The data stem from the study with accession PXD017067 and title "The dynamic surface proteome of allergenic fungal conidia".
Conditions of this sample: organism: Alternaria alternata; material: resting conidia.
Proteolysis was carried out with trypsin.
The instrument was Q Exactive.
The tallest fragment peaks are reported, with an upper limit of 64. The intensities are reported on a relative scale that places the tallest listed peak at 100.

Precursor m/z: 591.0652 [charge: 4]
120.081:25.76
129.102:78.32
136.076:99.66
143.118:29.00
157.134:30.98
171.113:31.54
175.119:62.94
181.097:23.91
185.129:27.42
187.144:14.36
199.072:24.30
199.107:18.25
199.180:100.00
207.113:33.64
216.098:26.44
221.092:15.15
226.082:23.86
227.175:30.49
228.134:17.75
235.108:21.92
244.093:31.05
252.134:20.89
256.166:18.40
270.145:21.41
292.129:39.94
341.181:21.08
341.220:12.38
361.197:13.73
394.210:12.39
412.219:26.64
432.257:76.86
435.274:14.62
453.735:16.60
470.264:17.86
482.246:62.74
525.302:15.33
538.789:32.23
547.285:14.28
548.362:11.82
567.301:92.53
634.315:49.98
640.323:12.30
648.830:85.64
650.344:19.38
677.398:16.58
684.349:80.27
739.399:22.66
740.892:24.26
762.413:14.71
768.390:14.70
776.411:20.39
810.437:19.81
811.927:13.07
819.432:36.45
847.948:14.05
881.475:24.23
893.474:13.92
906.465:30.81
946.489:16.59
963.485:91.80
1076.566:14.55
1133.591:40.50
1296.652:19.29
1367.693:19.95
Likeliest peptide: IINEPTAAAIAYGLGSGKSDKER (confidence 99%)
PTMs: none
Calculated monoisotopic mass: 2360.2336 Da
Mass error: -0.8 ppm
Explained intensity: 86%
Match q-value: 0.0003
Protein match: non-chaperonin molecular chaperone ATPase (AA0117_g8627, A0A177DPM7)
Protein positions: 175-197
Observed mass: 2360.232 Da
Fragment matches: Y immonium (136.076), int(GL-28) (143.118), int(AI-28) (157.134), int(GL) (171.113), y1 (175.119), int(PT-18) (181.097), int(AI) (185.129), int(PT) (199.107), a2 (199.180), int(AY-28) (207.113), int(NE-28) (216.098), int(YG) (221.092), int(NE-18) (226.082), b2 (227.175), int(IN) (228.134), int(AY) (235.108), int(NE) (244.093), int(PTA-18) (252.134), int(AAI) (256.166), int(PTA) (270.145), int(AYG) (292.129), int(PTAA) (341.181), b3 (341.220), int(PTAAA) (412.219), y3 (432.257), y8^2 (453.735), b4 (470.264), y9^2 (482.246), int(PTAAAI) (525.302), y10^2 (538.789), y4 (547.285), y11^2 (567.301), y5 (634.315), y12-17^2 (640.323), y12^2 (648.830), y13^2 (684.349), b7 (739.399), y14^2 (740.892), y6 (762.413), y15^2 (776.411), b8 (810.437), y16^2 (811.927), y7 (819.432), b9 (881.475), y8 (906.465), y19^2 (946.489), y9 (963.485), y10 (1076.566), y11 (1133.591), y12 (1296.652), y13 (1367.693)